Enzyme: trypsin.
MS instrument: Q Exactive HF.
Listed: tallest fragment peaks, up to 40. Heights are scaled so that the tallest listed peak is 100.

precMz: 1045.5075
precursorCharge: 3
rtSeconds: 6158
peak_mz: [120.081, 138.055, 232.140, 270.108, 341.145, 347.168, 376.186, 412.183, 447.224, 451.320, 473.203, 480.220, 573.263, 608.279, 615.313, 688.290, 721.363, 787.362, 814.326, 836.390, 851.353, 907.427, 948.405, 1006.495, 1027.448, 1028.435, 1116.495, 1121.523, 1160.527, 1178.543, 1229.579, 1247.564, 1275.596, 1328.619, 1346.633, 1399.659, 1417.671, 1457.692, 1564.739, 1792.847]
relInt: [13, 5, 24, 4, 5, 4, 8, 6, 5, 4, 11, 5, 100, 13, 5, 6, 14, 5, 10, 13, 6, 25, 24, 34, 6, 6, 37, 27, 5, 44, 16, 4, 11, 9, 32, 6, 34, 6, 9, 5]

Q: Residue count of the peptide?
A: Its length is 29 residues.

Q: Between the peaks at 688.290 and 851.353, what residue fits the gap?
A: Peak-to-peak difference 163.063; matches tyrosine (Y), residue mass 163.063.

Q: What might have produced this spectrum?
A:
- DNLHQIDAVDGPAAFLDILAPPYDPEDGR | 0.99

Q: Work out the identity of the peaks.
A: 120.081: immonium F | 232.140: y(2) | 270.108: DGP internal | 341.145: DGPA internal | 347.168: y(3) | 376.186: FLD internal | 447.224: AFLD internal | 473.203: PPYD internal | 480.220: b(4) | 573.263: y(5) | 608.279: b(5) | 615.313: PAAFLD internal | 688.290: y(6) | 721.363: b(6) | 836.390: b(7) | 851.353: y(7) | 907.427: b(8) | 948.405: y(8) | 1006.495: b(9) | 1027.448: y(9)-H2O | 1028.435: y(9)-NH3 | 1116.495: y(10) | 1121.523: b(10) | 1160.527: b(11)-H2O | 1178.543: b(11) | 1229.579: y(11) | 1275.596: b(12) | 1328.619: b(13)-H2O | 1346.633: b(13) | 1399.659: b(14)-H2O | 1417.671: b(14) | 1457.692: y(13) | 1564.739: b(15) | 1792.847: b(17)

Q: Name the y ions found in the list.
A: y2, y3, y5, y6, y7, y8, y10, y11 and y13.

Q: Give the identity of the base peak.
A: The annotation at m/z 573.263 is y(5), which stands for the last 5 residues (PEDGR), charge 1+.